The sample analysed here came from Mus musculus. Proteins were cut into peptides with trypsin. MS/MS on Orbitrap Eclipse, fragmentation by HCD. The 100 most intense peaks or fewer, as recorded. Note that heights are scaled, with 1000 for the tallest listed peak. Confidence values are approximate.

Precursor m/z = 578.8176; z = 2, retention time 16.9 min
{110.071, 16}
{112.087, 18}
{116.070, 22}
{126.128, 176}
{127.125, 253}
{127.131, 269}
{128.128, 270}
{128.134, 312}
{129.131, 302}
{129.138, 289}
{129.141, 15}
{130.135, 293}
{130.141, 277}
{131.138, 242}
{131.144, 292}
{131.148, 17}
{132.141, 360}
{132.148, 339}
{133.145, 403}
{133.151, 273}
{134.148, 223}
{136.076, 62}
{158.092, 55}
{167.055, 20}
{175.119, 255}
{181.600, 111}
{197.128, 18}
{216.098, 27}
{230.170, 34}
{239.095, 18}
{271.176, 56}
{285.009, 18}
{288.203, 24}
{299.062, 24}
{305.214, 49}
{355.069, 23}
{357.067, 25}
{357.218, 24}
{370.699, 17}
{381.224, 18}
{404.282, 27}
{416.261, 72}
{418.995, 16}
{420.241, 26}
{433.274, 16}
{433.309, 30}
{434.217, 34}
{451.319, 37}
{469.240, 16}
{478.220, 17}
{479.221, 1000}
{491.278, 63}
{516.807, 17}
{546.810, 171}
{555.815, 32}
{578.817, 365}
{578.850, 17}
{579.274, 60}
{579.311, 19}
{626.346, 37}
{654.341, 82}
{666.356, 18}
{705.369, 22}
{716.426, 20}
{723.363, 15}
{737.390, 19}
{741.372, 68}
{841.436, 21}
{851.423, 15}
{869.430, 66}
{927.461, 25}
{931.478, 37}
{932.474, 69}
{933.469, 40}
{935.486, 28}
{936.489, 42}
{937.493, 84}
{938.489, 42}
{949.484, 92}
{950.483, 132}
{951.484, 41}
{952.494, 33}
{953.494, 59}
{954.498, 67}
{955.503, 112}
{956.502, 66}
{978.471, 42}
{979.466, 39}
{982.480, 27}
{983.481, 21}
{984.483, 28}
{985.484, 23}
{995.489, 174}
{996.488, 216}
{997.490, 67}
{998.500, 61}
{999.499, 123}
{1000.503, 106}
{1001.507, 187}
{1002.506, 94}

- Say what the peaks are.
  reporter: 133.145
p^2: 578.817
reporter: 132.141
reporter: 132.148
reporter: 128.134
reporter: 129.131
reporter: 130.135
reporter: 131.144
reporter: 129.138
reporter: 130.141
reporter: 133.151
reporter: 128.128
reporter: 127.131
y1: 175.119
reporter: 127.125
reporter: 131.138
reporter: 134.148
reporter: 126.128
b3: 654.341
y3: 416.261
b4: 741.372
b5: 869.430
b2: 491.278
Imm-Y: 136.076
y2-NH3: 271.176
y1-NH3: 158.092
cleaved tag: 305.214
a3: 626.346
b1: 420.241
y2: 288.203
a5: 841.436
y6: 737.390
y5: 666.356
Imm-R-NH3: 112.087
reporter: 131.148
b4-H2O: 723.363
reporter: 129.141
b5-H2O: 851.423

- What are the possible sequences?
  (tmtpro)-S(fo)AYSQIR
Posterior probability: 90%